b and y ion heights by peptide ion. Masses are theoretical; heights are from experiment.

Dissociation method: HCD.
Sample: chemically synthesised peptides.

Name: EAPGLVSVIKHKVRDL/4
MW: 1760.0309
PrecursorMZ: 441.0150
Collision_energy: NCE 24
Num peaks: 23
132.102 1 y1+
201.087 5 b2+
315.700 2 y5++
336.882 2 y8+++
369.905 1 y9+++
384.230 5 y6++
398.915 5 y10+++
431.938 9 y11+++
448.277 4 y7++
468.245 3 b5+
469.633 2 y12+++
488.640 18 y13+++
502.298 2 y4+
504.819 11 y8++
520.991 100 y14+++
544.670 2 y15+++
554.353 5 y9++
597.870 22 y10++
630.393 1 y5+
647.404 8 y11++
703.946 2 y12++
732.456 4 y13++
767.452 2 y6+

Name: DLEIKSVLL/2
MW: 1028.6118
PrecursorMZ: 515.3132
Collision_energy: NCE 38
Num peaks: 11
132.102 91 y1+
229.118 87 b2+
245.186 40 y2+
358.161 100 b3+
471.245 21 b4+
559.381 27 y5+
599.340 5 b5+
672.465 13 y6+
686.372 29 b6+
785.440 11 b7+
801.508 10 y7+

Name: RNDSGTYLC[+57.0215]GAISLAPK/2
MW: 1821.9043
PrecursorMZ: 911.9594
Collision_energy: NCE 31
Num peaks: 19
147.113 27 y1+
244.166 100 y2+
315.203 21 y3+
386.178 13 b3+
515.319 7 y5+
562.743 8 b10++
598.262 16 b11++
698.320 8 b13++
794.343 12 b7+
907.427 21 b8+
1067.458 7 b9+
1124.479 5 b10+
1195.516 19 b11+
1308.600 10 b12+
1395.632 11 b13+
1437.741 5 y14+
1508.716 14 b14+
1552.768 15 y15+
1579.753 29 b15+

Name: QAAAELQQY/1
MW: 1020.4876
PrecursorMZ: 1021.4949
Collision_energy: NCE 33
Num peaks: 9
182.081 31 y1+
200.103 69 b2+
271.140 88 b3+
310.140 53 y2+
342.177 59 b4+
438.198 19 y3+
471.220 100 b5+
584.304 59 b6+
712.362 31 b7+